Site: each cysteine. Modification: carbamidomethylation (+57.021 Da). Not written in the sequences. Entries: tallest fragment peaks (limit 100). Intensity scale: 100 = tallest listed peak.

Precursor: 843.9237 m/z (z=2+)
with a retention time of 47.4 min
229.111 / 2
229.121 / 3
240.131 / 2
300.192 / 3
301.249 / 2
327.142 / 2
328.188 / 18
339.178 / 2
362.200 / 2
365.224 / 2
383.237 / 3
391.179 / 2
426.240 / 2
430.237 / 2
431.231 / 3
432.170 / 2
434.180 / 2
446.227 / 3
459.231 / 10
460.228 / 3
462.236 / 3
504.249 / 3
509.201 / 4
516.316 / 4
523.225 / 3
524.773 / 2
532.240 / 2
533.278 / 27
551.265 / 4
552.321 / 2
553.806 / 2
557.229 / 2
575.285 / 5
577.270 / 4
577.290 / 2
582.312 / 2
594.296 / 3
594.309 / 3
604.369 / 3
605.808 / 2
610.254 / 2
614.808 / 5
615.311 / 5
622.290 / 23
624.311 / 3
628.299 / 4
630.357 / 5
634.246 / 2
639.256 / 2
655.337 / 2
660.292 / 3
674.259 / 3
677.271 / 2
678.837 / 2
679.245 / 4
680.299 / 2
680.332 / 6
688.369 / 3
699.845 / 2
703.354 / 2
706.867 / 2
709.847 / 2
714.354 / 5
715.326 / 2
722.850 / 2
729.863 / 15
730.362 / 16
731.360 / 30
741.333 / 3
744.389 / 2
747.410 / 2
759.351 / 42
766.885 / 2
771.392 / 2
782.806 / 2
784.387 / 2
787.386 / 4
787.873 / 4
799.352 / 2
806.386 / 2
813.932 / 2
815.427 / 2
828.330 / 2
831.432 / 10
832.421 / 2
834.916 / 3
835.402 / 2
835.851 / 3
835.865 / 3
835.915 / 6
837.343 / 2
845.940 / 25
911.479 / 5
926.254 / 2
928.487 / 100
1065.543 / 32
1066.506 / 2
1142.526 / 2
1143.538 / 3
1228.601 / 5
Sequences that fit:
1) IDVMYHPSNNELVR (99%)
Mods: none
Error: +7.9 ppm
Bond coverage: 10 of 13
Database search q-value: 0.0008
Measured neutral mass: 1685.833 Da
Residues the ladder does not order: E11-R14
Peaks accounted for:
m/z 928.487: y8
m/z 759.351: b6
m/z 1065.543: y9
m/z 731.360: a6
m/z 533.278: y9(2+)
m/z 622.290: b5
m/z 328.188: b3
m/z 730.362: y12(2+) isotope
m/z 729.863: y12(2+)
m/z 831.432: y7
m/z 459.231: b4
m/z 680.332: y11(2+)
m/z 1228.601: y10
m/z 615.311: y10(2+) isotope
m/z 630.357: y5
m/z 614.808: y10(2+)
m/z 516.316: y4
m/z 787.386: y13(2+)
m/z 431.231: a4
m/z 229.121: b2
m/z 834.916: prec-18(2+)
m/z 300.192: a3
m/z 594.296: a5
m/z 741.333: b6-18
m/z 432.170: internal-MYH
m/z 835.402: prec-17(2+)
m/z 744.389: y6
m/z 605.808: y10-18(2+)

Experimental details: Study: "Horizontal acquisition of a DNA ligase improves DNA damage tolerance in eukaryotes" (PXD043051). The sample was prepared from Adineta vaga. Experimental condition: material: whole animal soluble protein extract. Enzymatic digestion was performed using trypsin. Spectra from timsTOF Pro.